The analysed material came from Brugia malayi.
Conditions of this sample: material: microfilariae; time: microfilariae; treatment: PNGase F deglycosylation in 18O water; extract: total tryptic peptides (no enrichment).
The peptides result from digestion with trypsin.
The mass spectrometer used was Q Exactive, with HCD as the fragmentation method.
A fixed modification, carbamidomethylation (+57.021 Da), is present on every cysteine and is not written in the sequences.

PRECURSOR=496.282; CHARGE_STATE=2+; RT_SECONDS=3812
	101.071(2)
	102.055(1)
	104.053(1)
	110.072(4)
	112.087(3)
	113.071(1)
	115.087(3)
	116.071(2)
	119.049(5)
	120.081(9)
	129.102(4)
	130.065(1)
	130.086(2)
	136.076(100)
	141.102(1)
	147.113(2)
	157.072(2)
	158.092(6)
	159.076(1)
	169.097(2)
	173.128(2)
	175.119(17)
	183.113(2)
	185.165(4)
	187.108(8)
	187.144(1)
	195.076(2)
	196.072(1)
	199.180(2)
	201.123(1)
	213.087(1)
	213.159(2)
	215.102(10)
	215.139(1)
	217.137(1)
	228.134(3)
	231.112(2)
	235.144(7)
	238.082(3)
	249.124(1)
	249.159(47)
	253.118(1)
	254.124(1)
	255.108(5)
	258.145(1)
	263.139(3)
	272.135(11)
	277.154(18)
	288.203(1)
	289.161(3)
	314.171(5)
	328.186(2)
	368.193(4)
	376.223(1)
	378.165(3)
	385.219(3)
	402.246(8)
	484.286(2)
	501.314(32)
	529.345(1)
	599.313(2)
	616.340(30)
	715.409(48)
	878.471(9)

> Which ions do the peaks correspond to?
immonium R-NH3 112.087, immonium Y 136.076, y1-NH3 158.092, y1 175.119, internal VL-CO 185.165, internal VD-CO 187.108, internal VL 213.159, internal VD 215.102, internal LN 228.134, internal YV-CO 235.144, a2 249.159, internal YV 263.139, y2-NH3 272.135, b2 277.154, y2 289.161, internal VDV 314.171, internal DVL 328.186, b3 376.223, internal YVD 378.165, y3-NH3 385.219, y3 402.246, y4-NH3 484.286, y4 501.314, y5-NH3 599.313, y5 616.340, y6 715.409, y7 878.471

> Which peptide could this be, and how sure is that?
  LYVDVLNR 0.99

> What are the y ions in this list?
y1, y2, y3, y4, y5, y6 and y7.

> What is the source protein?
Alpha-MPP (bma-mppa-1, A0A0K0IZK6), residues 382 to 389.

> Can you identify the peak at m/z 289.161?
The signal at m/z 289.161 corresponds to y2, namely the last 2 residues (NR), charge 1+.